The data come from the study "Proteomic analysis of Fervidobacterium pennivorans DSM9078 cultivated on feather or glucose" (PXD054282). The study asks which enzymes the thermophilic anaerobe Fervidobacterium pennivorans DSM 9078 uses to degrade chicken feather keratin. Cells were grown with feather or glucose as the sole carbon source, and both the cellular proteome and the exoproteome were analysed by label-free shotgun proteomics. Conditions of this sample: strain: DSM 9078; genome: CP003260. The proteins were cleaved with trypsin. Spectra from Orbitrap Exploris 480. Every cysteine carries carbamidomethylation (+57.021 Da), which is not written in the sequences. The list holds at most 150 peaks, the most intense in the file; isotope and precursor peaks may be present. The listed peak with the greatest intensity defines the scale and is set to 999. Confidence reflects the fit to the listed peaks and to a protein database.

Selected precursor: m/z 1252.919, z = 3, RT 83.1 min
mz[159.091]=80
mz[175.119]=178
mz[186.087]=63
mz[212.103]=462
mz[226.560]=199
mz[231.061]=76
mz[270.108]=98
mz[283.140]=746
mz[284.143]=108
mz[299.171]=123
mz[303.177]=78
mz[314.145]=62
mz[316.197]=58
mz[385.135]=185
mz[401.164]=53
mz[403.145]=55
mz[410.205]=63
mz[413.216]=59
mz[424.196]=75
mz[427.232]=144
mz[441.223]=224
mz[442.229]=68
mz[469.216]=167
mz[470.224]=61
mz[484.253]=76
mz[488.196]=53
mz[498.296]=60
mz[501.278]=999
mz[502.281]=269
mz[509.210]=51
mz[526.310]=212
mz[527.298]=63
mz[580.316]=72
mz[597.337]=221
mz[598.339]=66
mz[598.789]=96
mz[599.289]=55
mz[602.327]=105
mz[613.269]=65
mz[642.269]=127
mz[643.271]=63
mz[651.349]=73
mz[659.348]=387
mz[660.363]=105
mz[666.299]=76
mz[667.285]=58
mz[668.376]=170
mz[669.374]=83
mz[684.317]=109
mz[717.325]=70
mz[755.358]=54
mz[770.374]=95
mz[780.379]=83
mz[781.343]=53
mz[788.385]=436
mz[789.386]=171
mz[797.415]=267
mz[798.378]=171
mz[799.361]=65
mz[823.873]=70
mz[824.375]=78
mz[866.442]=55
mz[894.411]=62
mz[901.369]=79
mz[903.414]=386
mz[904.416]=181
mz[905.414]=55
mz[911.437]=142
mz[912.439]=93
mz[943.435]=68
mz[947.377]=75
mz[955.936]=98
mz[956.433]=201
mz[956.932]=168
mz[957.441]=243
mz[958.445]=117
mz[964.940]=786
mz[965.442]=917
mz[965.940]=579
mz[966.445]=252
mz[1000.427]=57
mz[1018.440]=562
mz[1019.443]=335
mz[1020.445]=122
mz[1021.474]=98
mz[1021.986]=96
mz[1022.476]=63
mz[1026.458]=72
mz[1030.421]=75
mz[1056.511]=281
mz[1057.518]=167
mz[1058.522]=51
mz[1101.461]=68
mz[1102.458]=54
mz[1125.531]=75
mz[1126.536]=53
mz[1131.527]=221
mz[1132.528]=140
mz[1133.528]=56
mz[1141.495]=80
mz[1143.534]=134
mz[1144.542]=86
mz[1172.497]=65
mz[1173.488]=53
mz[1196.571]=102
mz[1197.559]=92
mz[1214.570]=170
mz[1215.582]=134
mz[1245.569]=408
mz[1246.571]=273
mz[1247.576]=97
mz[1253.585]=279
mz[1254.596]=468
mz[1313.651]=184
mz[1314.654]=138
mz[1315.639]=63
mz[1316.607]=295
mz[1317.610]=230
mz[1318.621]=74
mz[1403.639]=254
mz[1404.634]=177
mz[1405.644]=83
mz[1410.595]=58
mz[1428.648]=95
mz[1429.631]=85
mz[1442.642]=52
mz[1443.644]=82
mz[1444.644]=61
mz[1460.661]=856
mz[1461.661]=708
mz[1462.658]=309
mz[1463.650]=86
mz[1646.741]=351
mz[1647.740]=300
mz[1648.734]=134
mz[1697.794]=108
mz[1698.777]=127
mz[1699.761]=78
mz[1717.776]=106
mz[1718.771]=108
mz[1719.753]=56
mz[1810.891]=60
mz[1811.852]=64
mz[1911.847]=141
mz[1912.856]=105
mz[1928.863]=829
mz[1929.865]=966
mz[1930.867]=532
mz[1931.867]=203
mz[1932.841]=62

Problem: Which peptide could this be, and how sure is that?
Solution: LGQQVAAECVSAVDDATIPNAWGSANIDDEGTPTQR (0.99)

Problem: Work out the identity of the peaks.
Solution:
175.12  y1
303.18  y2
501.28  y4
602.33  y5
659.35  y6
788.39  y7
903.41  y8
1018.44  y9
1131.53  y10
1245.57  y11
1316.61  y12
1403.64  y13
1460.66  y14
1646.74  y15
823.87  y15++
1717.78  y16
1928.86  y18
964.94  y18++
1021.47  y19++
299.17  b3
427.23  b4
597.34  b6
668.38  b7
797.42  b8
957.44  b9
1056.51  b10
1143.53  b11
1214.57  b12
1313.65  b13
484.25  y4-NH3
770.37  y7-H2O
1000.43  y9-H2O
1442.64  y14-H2O
1443.64  y14-NH3
1911.85  y18-NH3
955.94  y18-H2O++
956.43  y18-NH3++
410.21  b4-NH3
651.35  b7-NH3
1125.53  b11-H2O
1196.57  b12-H2O
1197.56  b12-NH3
1697.79  b17-H2O
1698.78  b17-NH3
1811.85  b18-NH3
186.09  int GQ
212.10  int PN
231.06  int DD
283.14  int PNA
314.15  int GQQ
401.16  int AVDD
403.15  int DDAT
413.22  int GQQV
469.22  int PNAW
613.27  int PNAWGS
159.09  W immonium
284.14  int PNA M+1
502.28  y4 M+1
598.34  b6 M+1
669.37  b7 M+1
789.39  y7 M+1
824.38  y15++ M+1
904.42  y8 M+1
905.41  y8 M+2
956.93  y18-NH3++ M+1
958.45  b9 M+1
965.44  y18++ M+1
965.94  y18++ M+2
966.45  y18++ M+3
1019.44  y9 M+1
1020.45  y9 M+2
1057.52  b10 M+1
1058.52  b10 M+2
1126.54  b11-H2O M+1
1132.53  y10 M+1
1133.53  y10 M+2
1144.54  b11 M+1
1215.58  b12 M+1
1246.57  y11 M+1
1247.58  y11 M+2
1314.65  b13 M+1
1317.61  y12 M+1
1318.62  y12 M+2
1404.63  y13 M+1
1405.64  y13 M+2
1444.64  y14-NH3 M+1
1461.66  y14 M+1
1462.66  y14 M+2
1463.65  y14 M+3
1647.74  y15 M+1
1648.73  y15 M+2
1718.77  y16 M+1
1912.86  y18-NH3 M+1
1929.87  y18 M+1
1930.87  y18 M+2
1931.87  y18 M+3

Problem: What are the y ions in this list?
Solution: y1, y2, y4, y5, y6, y7, y8, y9, y10, y11, y12, y13, y14, y15, y16, y18 and y19.

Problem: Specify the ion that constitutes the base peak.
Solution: It is y4 at m/z 501.278: the last 4 residues (PTQR), charge 1+.